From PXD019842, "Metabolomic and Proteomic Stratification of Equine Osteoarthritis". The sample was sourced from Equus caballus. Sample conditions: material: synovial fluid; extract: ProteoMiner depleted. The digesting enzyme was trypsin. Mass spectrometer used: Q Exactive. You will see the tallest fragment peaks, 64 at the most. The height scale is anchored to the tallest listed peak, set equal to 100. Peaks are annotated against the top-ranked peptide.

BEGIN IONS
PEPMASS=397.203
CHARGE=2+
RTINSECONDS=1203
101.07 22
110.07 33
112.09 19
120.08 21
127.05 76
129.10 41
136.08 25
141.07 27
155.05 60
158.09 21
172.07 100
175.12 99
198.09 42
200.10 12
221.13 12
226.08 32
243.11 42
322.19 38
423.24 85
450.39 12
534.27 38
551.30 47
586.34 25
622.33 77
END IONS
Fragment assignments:
- 175.12: y1
- 322.19: y2
- 423.24: y3
- 551.30: y4
- 622.33: y5
- 172.07: b2
- 243.11: b3
- 158.09: y1-NH3
- 534.27: y4-NH3
- 155.05: b2-NH3
- 226.08: b3-NH3
- 200.10: int(AQ)
- 101.07: Imm-Q
- 112.09: Imm-R-NH3
- 120.08: Imm-F
Sequence: GNAQTFR 0.99
PTMs: none
Elemental formula: C33H52N12O11
Monoisotopic mass: 792.3879 Da
Bond coverage: 5 of 6
Observed mass: 792.391 Da